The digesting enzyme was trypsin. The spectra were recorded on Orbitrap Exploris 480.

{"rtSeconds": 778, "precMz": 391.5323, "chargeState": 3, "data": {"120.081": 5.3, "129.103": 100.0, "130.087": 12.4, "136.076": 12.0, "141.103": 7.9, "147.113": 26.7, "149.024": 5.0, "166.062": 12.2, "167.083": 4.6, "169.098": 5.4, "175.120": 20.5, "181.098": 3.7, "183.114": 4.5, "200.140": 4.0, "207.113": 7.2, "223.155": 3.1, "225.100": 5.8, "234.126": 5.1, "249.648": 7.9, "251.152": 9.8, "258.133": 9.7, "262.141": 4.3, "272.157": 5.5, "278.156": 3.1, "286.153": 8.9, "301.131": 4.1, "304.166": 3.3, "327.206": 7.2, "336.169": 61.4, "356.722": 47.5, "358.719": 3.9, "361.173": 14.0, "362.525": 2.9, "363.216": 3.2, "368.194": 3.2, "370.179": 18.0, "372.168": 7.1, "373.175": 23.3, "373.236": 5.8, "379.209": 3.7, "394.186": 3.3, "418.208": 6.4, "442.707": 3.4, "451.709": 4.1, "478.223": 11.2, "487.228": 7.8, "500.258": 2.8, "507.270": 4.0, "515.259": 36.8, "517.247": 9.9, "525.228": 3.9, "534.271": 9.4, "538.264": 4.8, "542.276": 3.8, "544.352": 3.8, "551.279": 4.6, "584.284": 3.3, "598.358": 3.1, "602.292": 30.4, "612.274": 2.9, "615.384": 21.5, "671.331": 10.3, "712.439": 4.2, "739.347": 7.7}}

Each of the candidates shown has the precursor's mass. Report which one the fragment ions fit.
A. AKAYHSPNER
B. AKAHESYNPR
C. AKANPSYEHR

Final answer: A, AKAYHSPNER.

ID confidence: high, 99%
Assigned peaks:
| m/z | ion |
|---|---|
| 175.120 | y1 |
| 304.166 | y2 |
| 418.208 | y3 |
| 515.259 | y4 |
| 258.133 | y4++ |
| 602.292 | y5 |
| 739.347 | y6 |
| 370.179 | y6++ |
| 451.709 | y7++ |
| 487.228 | y8++ |
| 551.279 | y9++ |
| 200.140 | b2 |
| 286.153 | b5++ |
| 584.284 | y5-H2O |
| 361.173 | y6-H2O++ |
| 442.707 | y7-H2O++ |
| 478.223 | y8-H2O++ |
| 542.276 | y9-H2O++ |
| 183.114 | b2-NH3 |
| 372.168 | int. AYH |
| 136.076 | Imm-Y |